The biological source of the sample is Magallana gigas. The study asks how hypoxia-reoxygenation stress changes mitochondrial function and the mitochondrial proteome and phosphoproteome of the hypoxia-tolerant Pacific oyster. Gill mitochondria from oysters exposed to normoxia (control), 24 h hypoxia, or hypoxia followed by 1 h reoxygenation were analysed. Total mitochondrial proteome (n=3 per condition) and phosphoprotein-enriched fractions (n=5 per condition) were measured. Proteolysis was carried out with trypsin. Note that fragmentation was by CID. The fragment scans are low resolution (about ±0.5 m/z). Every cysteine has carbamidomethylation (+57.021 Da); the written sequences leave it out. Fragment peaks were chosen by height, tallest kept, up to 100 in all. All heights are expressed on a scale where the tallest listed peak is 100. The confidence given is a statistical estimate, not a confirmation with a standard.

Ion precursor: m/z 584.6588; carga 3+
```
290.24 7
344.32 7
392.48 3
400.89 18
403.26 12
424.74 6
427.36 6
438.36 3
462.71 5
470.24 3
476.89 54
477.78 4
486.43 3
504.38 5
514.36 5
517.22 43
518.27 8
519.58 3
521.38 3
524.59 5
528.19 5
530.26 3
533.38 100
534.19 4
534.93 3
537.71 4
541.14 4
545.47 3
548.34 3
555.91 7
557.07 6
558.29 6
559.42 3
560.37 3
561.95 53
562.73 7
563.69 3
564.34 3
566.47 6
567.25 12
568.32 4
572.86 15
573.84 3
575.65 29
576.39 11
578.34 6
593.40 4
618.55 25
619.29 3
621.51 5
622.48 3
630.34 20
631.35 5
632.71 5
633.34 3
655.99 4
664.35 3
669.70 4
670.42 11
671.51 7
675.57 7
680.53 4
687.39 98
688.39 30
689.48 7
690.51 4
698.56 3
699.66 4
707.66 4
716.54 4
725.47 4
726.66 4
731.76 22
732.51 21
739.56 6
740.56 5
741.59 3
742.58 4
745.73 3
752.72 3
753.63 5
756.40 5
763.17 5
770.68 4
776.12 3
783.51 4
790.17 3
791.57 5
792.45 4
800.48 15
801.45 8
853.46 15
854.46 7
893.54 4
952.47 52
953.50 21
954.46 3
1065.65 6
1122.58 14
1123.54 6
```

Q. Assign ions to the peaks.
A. 403.26: y3 | 517.22: y4 | 630.34: y5 | 687.39: y6 | 800.48: y7 | 400.89: y7^2+ | 438.36: b4 | 725.47: b7 | 853.46: b8 | 952.47: b9 | 476.89: b9^2+ | 1065.65: b10 | 533.38: b10^2+ | 1122.58: b11 | 561.95: b11^2+ | 618.55: b12^2+ | 731.76: b14^2+ | 670.42: y6-NH3 | 518.27: y4 13C | 631.35: y5 13C | 688.39: y6 13C | 801.45: y7 13C | 854.46: b8 13C | 953.50: b9 13C | 1123.54: b11 13C

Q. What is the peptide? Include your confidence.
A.
#1 LPNLTGEQVLGLNLDR (prob. 99%)

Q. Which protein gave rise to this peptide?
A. Small ribosomal subunit protein bS16m (A0A8W8HKU5), residues 61 to 76 (not unique: other genes encoding it, 2).